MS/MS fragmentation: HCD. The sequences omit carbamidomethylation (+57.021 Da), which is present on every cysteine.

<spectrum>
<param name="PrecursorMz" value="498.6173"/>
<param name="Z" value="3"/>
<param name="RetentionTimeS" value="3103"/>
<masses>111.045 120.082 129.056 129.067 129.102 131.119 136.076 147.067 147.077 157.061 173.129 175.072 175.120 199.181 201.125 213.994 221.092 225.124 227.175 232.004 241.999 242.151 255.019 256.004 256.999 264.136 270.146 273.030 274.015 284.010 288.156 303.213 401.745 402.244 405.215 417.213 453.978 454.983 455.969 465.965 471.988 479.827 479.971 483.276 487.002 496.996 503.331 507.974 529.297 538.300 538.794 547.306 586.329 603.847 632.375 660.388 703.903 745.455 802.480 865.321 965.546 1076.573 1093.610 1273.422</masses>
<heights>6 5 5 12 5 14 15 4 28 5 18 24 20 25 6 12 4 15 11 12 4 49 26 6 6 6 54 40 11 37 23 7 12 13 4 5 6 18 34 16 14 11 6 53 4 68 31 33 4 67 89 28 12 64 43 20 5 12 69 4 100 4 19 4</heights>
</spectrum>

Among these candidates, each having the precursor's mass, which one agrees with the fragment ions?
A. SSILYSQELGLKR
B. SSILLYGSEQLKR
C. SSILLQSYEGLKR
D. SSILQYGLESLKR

Result: D, SSILQYGLESLKR. Matched b and y ions per candidate: 9 for A, 9 for B, 9 for C and 17 for D.

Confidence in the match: 0.99
Peak identities:
136.076: immonium Y
147.077: a2
157.061: b2-H2O
173.129: internal SI-CO
175.072: b2
175.120: y1
199.181: internal IL-CO
201.125: internal SI
221.092: internal YG
227.175: internal IL
242.151: internal LQ
270.146: b3-H2O
288.156: b3
303.213: y2
401.745: y7^2
405.215: internal LQY
483.276: y8^2
503.331: y4
529.297: b5
538.300: y9-H2O^2
538.794: y9-NH3^2
547.306: y9^2
603.847: y10^2
632.375: y5
660.388: y11^2
703.903: y12^2
745.455: y6
802.480: y7
965.546: y8
1076.573: y9-NH3
1093.610: y9